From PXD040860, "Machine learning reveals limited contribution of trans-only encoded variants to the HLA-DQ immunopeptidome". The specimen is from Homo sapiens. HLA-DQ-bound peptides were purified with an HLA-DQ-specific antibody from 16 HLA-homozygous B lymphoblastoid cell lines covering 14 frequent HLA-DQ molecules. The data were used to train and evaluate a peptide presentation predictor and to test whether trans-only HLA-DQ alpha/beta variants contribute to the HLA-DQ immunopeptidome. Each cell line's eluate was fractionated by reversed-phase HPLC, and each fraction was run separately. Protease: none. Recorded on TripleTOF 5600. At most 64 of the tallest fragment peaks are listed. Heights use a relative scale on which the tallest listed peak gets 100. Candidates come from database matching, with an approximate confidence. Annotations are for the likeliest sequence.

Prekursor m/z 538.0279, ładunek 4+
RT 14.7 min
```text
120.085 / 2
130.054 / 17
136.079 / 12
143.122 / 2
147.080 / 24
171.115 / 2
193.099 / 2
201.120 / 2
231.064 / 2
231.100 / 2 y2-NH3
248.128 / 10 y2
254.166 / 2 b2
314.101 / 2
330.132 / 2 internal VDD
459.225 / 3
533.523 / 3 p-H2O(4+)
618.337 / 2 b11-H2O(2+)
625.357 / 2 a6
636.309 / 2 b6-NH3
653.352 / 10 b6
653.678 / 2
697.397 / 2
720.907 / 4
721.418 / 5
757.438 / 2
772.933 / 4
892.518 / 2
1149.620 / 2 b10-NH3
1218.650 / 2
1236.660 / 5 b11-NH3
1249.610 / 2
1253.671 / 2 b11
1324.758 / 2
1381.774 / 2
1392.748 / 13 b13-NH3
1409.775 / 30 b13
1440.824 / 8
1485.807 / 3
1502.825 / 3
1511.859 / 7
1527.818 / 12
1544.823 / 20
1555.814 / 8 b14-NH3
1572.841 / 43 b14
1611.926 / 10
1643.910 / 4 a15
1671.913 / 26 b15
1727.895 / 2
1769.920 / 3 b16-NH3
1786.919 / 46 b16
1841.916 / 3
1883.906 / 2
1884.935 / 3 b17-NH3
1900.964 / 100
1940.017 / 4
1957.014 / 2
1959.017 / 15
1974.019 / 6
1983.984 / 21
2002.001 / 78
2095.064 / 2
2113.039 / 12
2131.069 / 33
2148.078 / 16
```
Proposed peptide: RPGRGEPRFISVGYVDDTQ, probability 90%
PTMs: none
Chemical formula: C93H145N29O30
Error: +5.2 ppm
Matched intensity: 32%
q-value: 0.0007
Measured neutral mass: 2148.082 Da
Order not fixed by the main ion series: R1-P2, G3-E6, P7-S11, V12-G13, T18-Q19